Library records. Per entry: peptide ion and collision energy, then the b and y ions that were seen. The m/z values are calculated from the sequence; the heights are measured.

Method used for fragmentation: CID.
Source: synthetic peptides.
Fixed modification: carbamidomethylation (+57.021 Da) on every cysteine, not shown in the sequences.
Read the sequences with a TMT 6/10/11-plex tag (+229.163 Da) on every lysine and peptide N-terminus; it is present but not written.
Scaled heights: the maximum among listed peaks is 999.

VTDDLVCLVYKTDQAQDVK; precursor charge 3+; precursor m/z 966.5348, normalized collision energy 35
[329.239, 60] "b1"
[376.276, 200] "y1"
[430.286, 40] "b2"
[475.344, 559] "y2"
[545.313, 350] "b3"
[590.371, 70] "y3"
[660.340, 440] "b4"
[718.430, 100] "y4"
[745.933, 90] "y9^2"
[773.424, 190] "b5"
[789.467, 170] "y5"
[827.464, 240] "y10^2"
[872.493, 230] "b6"
[876.998, 170] "y11^2"
[883.002, 190] "b11^2"
[917.525, 420] "y6"
[933.540, 230] "y12^2"
[991.039, 939] "b13^2"
[1013.556, 160] "y13^2"
[1032.523, 220] "b7"
[1055.069, 140] "b14^2"
[1063.090, 130] "y14^2"
[1090.587, 190] "b15^2"
[1119.632, 420] "y15^2"
[1133.600, 220] "y8"
[1145.607, 150] "b8"
[1154.617, 130] "b16^2"
[1177.146, 500] "y16^2"
[1212.130, 999] "b17^2"
[1234.659, 90] "y17^2"
[1244.676, 170] "b9"
[1261.664, 190] "b18^2"
[1285.183, 300] "y18^2"
[1407.739, 60] "b10"
[1490.858, 70] "y9"
[1653.921, 60] "y10"
[1752.990, 20] "y11"
[1764.997, 20] "b11"
[1981.072, 10] "b13"

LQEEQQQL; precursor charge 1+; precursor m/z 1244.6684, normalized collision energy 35
[471.313, 140] "b2"
[600.355, 260] "b3"
[729.398, 450] "b4"
[857.457, 539] "b5"
[902.421, 20] "y7"
[985.515, 789] "b6"
[1113.574, 999] "b7"

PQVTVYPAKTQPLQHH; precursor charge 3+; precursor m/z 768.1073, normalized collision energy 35
[293.136, 20] "y2"
[421.194, 20] "y3"
[430.722, 10] "y7^2"
[455.282, 30] "b2"
[554.350, 60] "b3"
[609.351, 20] "y8^2"
[631.331, 110] "y5"
[655.398, 70] "b4"
[693.396, 150] "y10^2"
[721.942, 100] "b9^2"
[754.466, 190] "b5"
[759.390, 90] "y6"
[772.466, 20] "b10^2"
[836.495, 749] "b11^2"
[860.437, 40] "y7"
[874.986, 30] "y13^2"
[885.022, 20] "b12^2"
[917.529, 150] "b6"
[924.520, 30] "y14^2"
[941.564, 420] "b13^2"
[1005.593, 999] "b14^2"
[1014.582, 20] "b7"
[1074.123, 929] "b15^2"
[1288.732, 10] "y9"
[1385.785, 20] "y10"
[1671.983, 10] "b11"